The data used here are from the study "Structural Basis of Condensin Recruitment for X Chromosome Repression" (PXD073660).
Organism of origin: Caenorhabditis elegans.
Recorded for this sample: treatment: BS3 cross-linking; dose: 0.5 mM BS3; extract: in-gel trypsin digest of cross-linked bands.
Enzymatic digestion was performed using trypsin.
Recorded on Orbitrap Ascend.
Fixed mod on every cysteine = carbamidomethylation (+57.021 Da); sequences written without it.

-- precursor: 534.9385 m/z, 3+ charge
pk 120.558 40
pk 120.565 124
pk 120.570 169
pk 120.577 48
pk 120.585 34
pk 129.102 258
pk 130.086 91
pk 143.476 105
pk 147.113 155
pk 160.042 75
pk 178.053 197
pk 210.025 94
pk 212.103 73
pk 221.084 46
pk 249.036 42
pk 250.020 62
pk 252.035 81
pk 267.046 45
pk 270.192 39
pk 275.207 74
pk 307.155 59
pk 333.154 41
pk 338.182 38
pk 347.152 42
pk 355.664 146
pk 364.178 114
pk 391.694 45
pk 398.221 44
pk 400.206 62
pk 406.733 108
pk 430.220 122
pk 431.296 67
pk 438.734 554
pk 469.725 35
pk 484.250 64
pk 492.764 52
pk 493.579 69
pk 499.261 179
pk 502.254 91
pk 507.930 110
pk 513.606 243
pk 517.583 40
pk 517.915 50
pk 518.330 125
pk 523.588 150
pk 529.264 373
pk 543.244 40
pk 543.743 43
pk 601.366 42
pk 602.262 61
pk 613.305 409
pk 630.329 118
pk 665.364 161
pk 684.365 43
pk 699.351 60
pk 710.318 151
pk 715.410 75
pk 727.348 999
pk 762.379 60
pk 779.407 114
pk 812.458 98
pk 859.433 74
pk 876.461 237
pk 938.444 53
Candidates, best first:
1. IRNDNNPNM(ox)SGVKK	high
Molecular formula: C64H111N23O23S
Theoretical neutral mass: 1601.7944 Da
Backbone bonds with an ion: 10 of 13
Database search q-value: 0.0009
From protein: Chromosome condensation protein dpy-27 (dpy-27, P48996)
Location: 771-784
Identified fragments:
pk 120.558 40 "unknown"
pk 120.565 124 "unknown"
pk 120.570 169 "unknown"
pk 120.577 48 "unknown"
pk 120.585 34 "unknown"
pk 129.102 258 "y(1)-H2O"
pk 130.086 91 "y(1)-NH3"
pk 143.476 105 "unknown"
pk 147.113 155 "y(1)"
pk 160.042 75 "unknown"
pk 178.053 197 "unknown"
pk 210.025 94 "unknown"
pk 212.103 73 "internal NP"
pk 221.084 46 "unknown"
pk 249.036 42 "unknown"
pk 250.020 62 "unknown"
pk 252.035 81 "unknown"
pk 267.046 45 "unknown"
pk 270.192 39 "b(2)"
pk 275.207 74 "y(2)"
pk 307.155 59 "b(5)^2"
pk 333.154 41 "unknown"
pk 338.182 38 "unknown"
pk 347.152 42 "unknown"
pk 355.664 146 "b(6)-NH3^2"
pk 364.178 114 "b(6)^2"
pk 391.694 45 "unknown"
pk 398.221 44 "unknown"
pk 400.206 62 "unknown"
pk 406.733 108 "y(8)-CH4SO^2"
pk 430.220 122 "y(8)-NH3^2"
pk 431.296 67 "y(4)"
pk 438.734 554 "y(8)^2"
pk 469.725 35 "b(8)^2"
pk 484.250 64 "unknown"
pk 492.764 52 "unknown"
pk 493.579 69 "unknown"
pk 499.261 179 "b(4)"
pk 502.254 91 "unknown"
pk 507.930 110 "unknown"
pk 513.606 243 "precursor-CH4SO^3"
pk 517.583 40 "unknown"
pk 517.915 50 "unknown"
pk 518.330 125 "y(5)"
pk 523.588 150 "unknown"
pk 529.264 373 "precursor-NH3^3"
pk 543.244 40 "b(9)^2"
pk 543.743 43 "b(9)^2 iso1"
pk 601.366 42 "y(6)-CH4SO"
pk 602.262 61 "internal PNM(ox)SGV"
pk 613.305 409 "b(5)"
pk 630.329 118 "unknown"
pk 665.364 161 "y(6)"
pk 684.365 43 "unknown"
pk 699.351 60 "a(6)"
pk 710.318 151 "b(6)-NH3"
pk 715.410 75 "y(7)-CH4SO"
pk 727.348 999 "b(6)"
pk 762.379 60 "y(7)-NH3"
pk 779.407 114 "y(7)"
pk 812.458 98 "y(8)-CH4SO"
pk 859.433 74 "y(8)-NH3"
pk 876.461 237 "y(8)"
pk 938.444 53 "b(8)"